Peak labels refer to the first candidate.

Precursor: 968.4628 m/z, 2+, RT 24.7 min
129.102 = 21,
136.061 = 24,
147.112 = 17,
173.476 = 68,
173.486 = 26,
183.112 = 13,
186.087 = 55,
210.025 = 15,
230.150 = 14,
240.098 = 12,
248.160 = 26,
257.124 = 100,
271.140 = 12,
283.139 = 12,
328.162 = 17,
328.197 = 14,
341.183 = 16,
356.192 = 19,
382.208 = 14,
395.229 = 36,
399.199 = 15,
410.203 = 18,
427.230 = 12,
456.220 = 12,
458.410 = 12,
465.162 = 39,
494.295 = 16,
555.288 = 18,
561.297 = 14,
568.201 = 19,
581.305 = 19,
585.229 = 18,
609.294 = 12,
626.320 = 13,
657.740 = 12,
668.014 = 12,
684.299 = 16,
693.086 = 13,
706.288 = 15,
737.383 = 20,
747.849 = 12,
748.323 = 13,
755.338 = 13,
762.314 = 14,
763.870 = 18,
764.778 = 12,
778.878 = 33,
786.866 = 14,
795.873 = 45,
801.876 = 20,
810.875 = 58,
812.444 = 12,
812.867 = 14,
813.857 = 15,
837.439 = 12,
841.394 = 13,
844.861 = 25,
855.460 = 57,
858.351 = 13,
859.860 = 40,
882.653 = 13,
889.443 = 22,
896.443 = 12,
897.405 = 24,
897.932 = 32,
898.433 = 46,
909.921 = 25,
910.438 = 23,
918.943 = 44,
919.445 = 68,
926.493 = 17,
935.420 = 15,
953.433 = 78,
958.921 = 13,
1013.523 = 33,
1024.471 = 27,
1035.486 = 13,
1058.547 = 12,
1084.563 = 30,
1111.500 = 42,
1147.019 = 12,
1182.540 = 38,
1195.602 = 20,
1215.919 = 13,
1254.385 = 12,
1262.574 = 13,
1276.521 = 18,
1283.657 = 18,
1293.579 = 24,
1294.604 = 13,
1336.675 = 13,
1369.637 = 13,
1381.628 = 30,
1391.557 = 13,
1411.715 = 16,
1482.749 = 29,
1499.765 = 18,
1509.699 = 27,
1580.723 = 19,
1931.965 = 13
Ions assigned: b3 = 257.124, y8 = 953.433, y8-H3PO4 = 855.460, b2 = 186.087, y10 = 1111.500, y11 = 1182.540, y10-H3PO4 = 1013.523, y11-H3PO4 = 1084.563, y13 = 1381.628, y16-H3PO4 = 1482.749, y15 = 1509.699, y9 = 1024.471, y12-NH3 = 1293.579, y1-H2O = 129.102, y16 = 1580.723, y4-NH3 = 568.201, b4 = 356.192, b5-NH3 = 410.203, b7 = 555.288, y4 = 585.229, y13-H3PO4 = 1283.657, y9-H3PO4 = 926.493, y1 = 147.112, internal-GAAQ = 328.162, y5 = 684.299, internal-APTA = 341.183, y15-H3PO4 = 1411.715, y8-H2O = 935.420, a4 = 328.197, y2-H3PO4 = 230.150, y6 = 755.338, b8 = 626.320, b5 = 427.230, internal-AAQ = 271.140, b8-NH3 = 609.294, b3-NH3 = 240.098
Match: GQAVAGAAQASAPTAVQET(+79.97)K
Match probability: 99%
Mods: phosphorylation on T19 | Formula: C77H131N24O32P | Bonds covered: 14 of 19 | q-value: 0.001 | From protein: PTS system mannitol-specific EIICB component (K1I37_20545, T0CZM4) | Position in protein: 373-392

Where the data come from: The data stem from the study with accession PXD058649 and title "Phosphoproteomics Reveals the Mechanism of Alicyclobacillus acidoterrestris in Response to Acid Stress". The sample is from Alicyclobacillus acidoterrestris. The sample: material: cells; medium: AAM medium. The protein sample was treated with trypsin for digestion. Instrument and fragmentation method: Q Exactive HF, HCD.